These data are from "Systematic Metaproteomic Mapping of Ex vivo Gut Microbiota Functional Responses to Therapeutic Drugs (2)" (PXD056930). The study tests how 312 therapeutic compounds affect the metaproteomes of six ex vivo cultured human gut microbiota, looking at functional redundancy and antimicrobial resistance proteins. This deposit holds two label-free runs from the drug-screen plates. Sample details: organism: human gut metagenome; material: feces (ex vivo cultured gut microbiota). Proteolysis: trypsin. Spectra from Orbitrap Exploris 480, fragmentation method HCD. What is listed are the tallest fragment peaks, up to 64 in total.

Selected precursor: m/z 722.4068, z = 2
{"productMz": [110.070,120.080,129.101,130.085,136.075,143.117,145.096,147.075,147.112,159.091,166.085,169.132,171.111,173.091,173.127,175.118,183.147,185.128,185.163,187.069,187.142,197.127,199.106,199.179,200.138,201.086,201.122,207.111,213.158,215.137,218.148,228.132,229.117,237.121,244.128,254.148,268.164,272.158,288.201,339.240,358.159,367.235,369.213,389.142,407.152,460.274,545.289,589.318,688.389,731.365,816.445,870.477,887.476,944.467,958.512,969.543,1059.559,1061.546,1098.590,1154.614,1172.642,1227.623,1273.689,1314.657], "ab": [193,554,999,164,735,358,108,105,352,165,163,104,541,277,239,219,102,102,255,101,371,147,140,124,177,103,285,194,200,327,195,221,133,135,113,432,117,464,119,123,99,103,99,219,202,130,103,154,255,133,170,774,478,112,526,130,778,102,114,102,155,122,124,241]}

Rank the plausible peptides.
VATLTAAQVEEIAK
Est. probability: 99%

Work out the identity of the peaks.
129.101 = y1-H2O | 130.085 = y1-NH3 | 143.117 = a2 | 147.112 = y1 | 171.111 = b2 | 200.138 = y2-H2O | 201.122 = y2-NH3 | 218.148 = y2 | 244.128 = int TAA | 254.148 = b3-H2O | 272.158 = b3 | 358.159 = int VEE | 367.235 = b4-H2O | 460.274 = y4 | 589.318 = y5 | 688.389 = y6 | 816.445 = y7 | 887.476 = y8 | 958.512 = y9 | 1059.559 = y10 | 1172.642 = y11 | 1273.689 = y12

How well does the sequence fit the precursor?
Calculated m/z 722.4063 implies an error of +0.7 ppm.